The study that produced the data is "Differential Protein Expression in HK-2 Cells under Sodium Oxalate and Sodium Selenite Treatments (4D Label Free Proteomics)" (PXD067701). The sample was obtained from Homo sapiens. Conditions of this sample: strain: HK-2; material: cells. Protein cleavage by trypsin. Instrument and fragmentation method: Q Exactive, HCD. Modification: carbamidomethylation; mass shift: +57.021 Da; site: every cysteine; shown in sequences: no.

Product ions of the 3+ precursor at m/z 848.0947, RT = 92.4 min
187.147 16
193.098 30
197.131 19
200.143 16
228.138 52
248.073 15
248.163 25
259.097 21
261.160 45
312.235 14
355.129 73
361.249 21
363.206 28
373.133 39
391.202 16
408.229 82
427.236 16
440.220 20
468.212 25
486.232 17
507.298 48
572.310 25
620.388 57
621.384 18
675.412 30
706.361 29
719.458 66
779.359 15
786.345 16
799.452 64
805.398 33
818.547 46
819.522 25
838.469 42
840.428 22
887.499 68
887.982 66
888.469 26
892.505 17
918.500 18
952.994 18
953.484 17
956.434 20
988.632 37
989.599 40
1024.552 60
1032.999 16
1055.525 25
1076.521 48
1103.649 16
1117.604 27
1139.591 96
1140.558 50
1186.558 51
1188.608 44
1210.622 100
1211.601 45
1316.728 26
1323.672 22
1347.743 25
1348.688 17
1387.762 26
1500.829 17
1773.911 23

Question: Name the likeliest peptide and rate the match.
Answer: AVGYSCMPSNKDEDGLVVLVFNK
How sure: 0.99
Not ruled out: none

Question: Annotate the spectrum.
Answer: y2 at 261.160, y3 at 408.229, y4 at 507.298, y5 at 620.388, y6 at 719.458, y9 at 988.632, y10 at 1103.649, y12 at 1347.743, y16 at 1773.911, y16++ at 887.499, y17++ at 952.994, y18++ at 1032.999, y19++ at 1076.521, y21++ at 1186.558, b3 at 228.138, b4 at 391.202, a3 at 200.143, a4 at 363.206, internal PSNK at 427.236